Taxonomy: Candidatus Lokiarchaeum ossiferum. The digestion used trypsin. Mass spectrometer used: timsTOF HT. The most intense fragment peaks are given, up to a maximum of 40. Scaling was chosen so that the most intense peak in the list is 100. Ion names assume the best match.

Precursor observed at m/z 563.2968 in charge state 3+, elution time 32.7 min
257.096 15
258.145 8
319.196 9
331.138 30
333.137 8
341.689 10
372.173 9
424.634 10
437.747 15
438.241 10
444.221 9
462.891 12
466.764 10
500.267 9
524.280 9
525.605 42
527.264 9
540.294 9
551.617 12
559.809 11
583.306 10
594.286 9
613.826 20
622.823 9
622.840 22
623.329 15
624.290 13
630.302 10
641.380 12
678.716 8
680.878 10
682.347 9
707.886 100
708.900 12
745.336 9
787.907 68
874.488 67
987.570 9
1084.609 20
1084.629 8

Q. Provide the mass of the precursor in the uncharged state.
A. 1686.869 Da, obtained as 3 × (m/z − 1.00728).

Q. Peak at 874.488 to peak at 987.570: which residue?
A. The gap amounts to 113.082; the matching residue is leucine or isoleucine (L/I) at residue mass 113.084.

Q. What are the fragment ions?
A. {"y3": 319.196, "y8": 874.488, "y8^2": 437.747, "y9": 987.570, "y10": 1084.629, "y11^2": 622.840, "y13^2": 707.886, "y14^2": 787.907, "y14^3": 525.605, "b3": 331.138, "b4": 444.221, "y11-H2O^2": 613.826}

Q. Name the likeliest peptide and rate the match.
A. IC(cam)GIC(cam)PIPHHLAATK 99%